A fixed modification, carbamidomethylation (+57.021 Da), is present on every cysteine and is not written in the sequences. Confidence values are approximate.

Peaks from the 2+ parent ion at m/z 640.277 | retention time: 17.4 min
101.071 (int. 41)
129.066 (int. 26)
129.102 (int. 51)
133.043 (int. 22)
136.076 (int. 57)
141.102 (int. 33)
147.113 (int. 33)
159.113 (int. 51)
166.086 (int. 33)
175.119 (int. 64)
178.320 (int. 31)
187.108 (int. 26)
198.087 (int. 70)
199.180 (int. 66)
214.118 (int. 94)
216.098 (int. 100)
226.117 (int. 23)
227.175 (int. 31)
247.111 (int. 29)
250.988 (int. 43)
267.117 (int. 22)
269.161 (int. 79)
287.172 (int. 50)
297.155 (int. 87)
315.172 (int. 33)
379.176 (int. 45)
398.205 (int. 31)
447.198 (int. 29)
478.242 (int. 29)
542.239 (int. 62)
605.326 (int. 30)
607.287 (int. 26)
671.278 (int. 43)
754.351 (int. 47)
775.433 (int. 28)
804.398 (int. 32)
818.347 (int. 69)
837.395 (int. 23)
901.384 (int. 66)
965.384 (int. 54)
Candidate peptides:
  AGSVM[+15.9949]FEYGM[+15.9949]R: 99%
Mods: oxidation on M5 and oxidation on M10
Calculated mass: 1278.5373 Da
Matched intensity: 57%
Bond coverage: 8 of 10
Protein match: Nuclear pore complex protein Nup160 (XELAEV_18021930mg, A0A974HN51)
Taxon: Xenopus laevis
Measured neutral mass: 1278.539 Da
Order taken from the database: A1-G2, G9-M10
Identified fragments:
ion	m/z
a2	101.071
b2	129.066
Y immonium	136.076
int(SV-28)	159.113
y1	175.119
int(SV)	187.108
b3-18	198.087
b3	216.098
int(VM[+15.9949])	247.111
b4-18	297.155
y3	379.176
b5-64	398.205
y4-64	478.242
y4	542.239
y5-64	607.287
y5	671.278
y6-64	754.351
y6	818.347
b8	901.384
y7	965.384

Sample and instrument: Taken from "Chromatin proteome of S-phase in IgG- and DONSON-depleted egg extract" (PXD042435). The sample derives from Xenopus laevis. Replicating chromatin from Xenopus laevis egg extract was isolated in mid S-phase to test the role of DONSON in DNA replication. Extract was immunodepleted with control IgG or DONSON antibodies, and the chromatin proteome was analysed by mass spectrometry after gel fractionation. Recorded for this sample: material: egg extract replicating chromatin; fraction: band 05. Proteolysis: trypsin. Instrument for these spectra: Orbitrap Fusion Lumos.